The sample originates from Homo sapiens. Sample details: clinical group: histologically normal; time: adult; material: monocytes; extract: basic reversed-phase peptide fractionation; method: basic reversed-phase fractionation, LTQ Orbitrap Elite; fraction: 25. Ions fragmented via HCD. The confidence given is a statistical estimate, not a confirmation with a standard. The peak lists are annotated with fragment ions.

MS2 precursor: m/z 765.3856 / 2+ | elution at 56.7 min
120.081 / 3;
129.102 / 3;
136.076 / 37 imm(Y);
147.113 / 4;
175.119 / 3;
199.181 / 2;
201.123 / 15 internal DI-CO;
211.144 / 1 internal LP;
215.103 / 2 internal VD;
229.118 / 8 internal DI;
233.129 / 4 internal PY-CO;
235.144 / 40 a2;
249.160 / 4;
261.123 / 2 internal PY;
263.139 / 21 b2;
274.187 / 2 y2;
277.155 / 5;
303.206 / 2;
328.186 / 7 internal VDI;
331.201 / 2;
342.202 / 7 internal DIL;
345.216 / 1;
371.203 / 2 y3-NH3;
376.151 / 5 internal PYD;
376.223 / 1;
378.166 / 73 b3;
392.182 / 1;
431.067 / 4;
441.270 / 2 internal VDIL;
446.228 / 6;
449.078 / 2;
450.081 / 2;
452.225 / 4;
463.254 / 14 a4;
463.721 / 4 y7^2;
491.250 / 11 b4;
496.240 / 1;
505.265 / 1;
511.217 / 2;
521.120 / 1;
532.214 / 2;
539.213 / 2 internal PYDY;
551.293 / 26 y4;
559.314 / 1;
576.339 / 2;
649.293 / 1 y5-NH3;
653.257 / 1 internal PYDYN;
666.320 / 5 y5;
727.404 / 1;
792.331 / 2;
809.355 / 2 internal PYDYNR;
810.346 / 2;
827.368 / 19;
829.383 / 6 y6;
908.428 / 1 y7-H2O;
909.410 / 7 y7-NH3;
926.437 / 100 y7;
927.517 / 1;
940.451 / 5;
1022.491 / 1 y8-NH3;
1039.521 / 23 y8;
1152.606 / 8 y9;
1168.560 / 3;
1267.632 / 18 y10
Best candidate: YVDILPYDYNRV [99%]
Modified residues: none
Molecular formula: C72H104N16O21
Monoisotopic mass: 1528.7562 Da
Share of listed intensity explained: 83%
Protein match: Receptor-type tyrosine-protein phosphatase C (PTPRC, P08575)
Position in protein: 683-694
Taxon: Homo sapiens
Residues the ladder does not order: Y1-V2, Y9-N10, R11-V12